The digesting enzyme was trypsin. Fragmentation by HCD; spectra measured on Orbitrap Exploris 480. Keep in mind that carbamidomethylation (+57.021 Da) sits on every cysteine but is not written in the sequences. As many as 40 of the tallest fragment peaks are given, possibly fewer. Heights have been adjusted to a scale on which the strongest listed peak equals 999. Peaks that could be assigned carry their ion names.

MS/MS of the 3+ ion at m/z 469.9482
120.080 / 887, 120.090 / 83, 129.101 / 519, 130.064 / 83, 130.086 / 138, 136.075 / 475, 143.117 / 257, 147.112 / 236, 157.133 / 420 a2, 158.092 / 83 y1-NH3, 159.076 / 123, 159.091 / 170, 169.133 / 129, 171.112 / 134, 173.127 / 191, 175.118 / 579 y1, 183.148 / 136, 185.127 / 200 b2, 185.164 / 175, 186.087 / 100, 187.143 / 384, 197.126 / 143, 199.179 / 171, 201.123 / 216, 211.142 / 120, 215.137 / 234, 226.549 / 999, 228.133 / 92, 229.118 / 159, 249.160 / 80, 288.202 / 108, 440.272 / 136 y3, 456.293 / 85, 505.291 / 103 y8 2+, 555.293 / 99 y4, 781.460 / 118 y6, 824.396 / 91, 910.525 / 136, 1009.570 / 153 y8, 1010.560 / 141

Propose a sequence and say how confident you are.
- LATIVEIIDHKR: confident

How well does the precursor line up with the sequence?
m/z (calc) = 469.9488; error = -1.3 ppm.